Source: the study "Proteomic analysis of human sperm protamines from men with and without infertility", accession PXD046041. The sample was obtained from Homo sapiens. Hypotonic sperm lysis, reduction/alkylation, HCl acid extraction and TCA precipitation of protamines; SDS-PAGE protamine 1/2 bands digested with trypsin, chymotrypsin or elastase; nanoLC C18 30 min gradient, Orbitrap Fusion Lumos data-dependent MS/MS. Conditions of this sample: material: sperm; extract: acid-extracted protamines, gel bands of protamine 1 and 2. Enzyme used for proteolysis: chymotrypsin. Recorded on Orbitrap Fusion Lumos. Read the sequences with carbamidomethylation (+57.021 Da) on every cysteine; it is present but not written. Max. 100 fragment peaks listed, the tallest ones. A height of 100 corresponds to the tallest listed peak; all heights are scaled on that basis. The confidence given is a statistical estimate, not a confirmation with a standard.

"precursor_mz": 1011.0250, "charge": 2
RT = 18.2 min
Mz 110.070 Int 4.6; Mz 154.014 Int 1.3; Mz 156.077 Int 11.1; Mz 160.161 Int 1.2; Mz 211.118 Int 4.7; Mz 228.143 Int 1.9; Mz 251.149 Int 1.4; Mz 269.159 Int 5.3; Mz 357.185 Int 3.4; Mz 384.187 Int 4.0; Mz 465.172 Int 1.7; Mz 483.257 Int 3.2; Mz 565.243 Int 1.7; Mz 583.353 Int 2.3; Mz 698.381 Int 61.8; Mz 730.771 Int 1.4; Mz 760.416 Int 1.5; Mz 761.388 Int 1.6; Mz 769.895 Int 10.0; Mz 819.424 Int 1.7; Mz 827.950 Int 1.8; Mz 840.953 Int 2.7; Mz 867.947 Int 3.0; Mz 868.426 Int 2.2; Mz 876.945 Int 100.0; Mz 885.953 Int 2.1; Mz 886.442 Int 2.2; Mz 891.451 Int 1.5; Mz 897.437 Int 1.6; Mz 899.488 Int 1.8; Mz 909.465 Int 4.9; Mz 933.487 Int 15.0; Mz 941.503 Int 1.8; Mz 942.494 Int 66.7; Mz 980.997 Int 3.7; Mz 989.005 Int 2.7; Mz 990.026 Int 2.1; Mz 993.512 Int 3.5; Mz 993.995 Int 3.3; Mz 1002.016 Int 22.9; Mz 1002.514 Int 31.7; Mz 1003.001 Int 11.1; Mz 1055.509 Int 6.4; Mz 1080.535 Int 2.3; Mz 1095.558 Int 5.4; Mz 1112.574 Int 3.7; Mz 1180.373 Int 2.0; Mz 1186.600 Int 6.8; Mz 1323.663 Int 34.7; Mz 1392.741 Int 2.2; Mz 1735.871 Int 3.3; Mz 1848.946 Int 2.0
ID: AREILDSRGNPTVEVDLH
Match confidence: 99%
Modifications: none
Precursor error: +0.8 ppm
Bond coverage: 10 of 17
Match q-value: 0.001
Protein: Beta-enolase (ENO3, P13929)
Protein positions: 8-25
Taxon: Homo sapiens
Neutral mass: 2020.035 Da
Specificity: one end was not made by the enzyme
Explained peaks:
- imm(H), 110.070
- y1, 156.077
- b2-NH3, 211.118
- b2, 228.143
- y2-H2O, 251.149
- y2, 269.159
- b3, 357.185
- y3, 384.187
- y4, 483.257
- b5, 583.353
- b6, 698.381
- b14-NH3++, 761.388
- b14++, 769.895
- b15++, 819.424
- b16-H2O++, 867.947
- b16-NH3++, 868.426
- b16++, 876.945
- y8-H2O, 891.451
- y16++, 897.437
- y8, 909.465
- b17++, 933.487
- b8, 941.503
- parent-H2O++, 1002.016
- parent-NH3++, 1002.514
- y10, 1080.535
- b10-NH3, 1095.558
- b10, 1112.574
- y12, 1323.663
- b13-NH3, 1392.741
- b16-NH3, 1735.871
- b17-NH3, 1848.946